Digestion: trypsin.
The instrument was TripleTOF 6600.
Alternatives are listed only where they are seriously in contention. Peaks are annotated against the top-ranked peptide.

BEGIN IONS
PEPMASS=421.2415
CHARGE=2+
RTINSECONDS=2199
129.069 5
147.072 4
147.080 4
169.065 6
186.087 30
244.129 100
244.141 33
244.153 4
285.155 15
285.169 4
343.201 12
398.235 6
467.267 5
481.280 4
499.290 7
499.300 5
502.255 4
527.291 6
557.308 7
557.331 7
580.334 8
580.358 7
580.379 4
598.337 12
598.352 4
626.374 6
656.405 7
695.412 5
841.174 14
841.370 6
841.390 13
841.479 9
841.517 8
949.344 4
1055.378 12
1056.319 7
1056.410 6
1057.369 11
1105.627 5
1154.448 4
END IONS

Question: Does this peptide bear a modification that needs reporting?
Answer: None.

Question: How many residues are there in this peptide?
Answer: It has 8 residues.

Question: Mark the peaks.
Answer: y2 at 244.129, y3 at 343.201, y5 at 557.331, y6 at 656.405, b2 at 186.087, b3 at 285.155, b4 at 398.235, b5 at 499.290, b6 at 598.352, b7 at 695.412, b5-H2O at 481.280, b6-H2O at 580.334, precursor at 841.479

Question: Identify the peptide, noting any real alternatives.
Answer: GQVITVPQ - near certain

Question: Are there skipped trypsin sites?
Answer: Missed sites: 0.

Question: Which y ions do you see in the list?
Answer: y2, y3, y5 and y6.

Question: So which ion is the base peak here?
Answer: At m/z 244.129 the ion is y2, which denotes the last 2 residues (PQ), charge 1+.

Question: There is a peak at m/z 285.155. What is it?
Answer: What appears at m/z 285.155 is b3, namely the first 3 residues (GQV), charge 1+.